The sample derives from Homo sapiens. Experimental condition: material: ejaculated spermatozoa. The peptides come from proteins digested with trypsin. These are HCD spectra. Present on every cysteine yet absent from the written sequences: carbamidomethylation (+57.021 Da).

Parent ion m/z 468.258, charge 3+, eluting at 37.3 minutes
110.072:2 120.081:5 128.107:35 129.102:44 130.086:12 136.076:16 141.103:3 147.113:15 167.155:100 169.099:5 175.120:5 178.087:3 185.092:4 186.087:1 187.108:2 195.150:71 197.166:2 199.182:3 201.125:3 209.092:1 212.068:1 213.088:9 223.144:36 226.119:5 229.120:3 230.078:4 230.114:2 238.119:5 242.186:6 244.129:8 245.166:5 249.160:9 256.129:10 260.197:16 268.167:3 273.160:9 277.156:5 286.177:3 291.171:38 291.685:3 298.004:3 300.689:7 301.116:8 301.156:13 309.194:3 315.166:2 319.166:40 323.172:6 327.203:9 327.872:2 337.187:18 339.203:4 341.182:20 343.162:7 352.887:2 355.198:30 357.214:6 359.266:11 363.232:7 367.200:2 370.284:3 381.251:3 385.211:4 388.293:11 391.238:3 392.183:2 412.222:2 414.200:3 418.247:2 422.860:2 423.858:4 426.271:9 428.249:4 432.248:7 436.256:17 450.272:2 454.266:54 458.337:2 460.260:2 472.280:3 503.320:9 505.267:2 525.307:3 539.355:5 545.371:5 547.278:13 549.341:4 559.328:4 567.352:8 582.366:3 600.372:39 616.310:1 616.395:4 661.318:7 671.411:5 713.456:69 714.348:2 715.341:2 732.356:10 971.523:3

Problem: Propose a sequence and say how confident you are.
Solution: [Acetyl]-LYIDNAAPDKLK
How sure: confident, 99%
Competing matches: -

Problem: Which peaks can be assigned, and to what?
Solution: 147.11 (y1), 260.20 (y2), 388.29 (y3), 503.32 (y4), 600.37 (y5), 300.69 (y5²⁺), 671.41 (y6), 971.52 (y9), 319.17 (b2), 432.25 (b3), 547.28 (b4), 661.32 (b5), 732.36 (b6), 129.10 (y1-H2O), 130.09 (y1-NH3), 242.19 (y2-H2O), 370.28 (y3-H2O), 582.37 (y5-H2O), 291.69 (y5-H2O²⁺), 327.20 (y6-H2O²⁺), 301.16 (b2-H2O), 714.35 (b6-H2O), 128.11 (a1), 291.17 (a2), 301.12 (DNA internal), 341.18 (PDK internal), 343.16 (IDN internal), 357.21 (DKL internal), 392.18 (YID internal), 412.22 (APDK internal), 414.20 (IDNA internal), 454.27 (PDKL internal), 136.08 (imm(Y))

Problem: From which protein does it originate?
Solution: Dynein axonemal heavy chain 8 (DNAH8, Q96JB1), residues 4 to 15.

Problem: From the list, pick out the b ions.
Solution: b2, b3, b4, b5 and b6.

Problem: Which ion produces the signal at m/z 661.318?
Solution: mz=661.318; ion=b5; description=the first 5 residues (LYIDN), charge 1+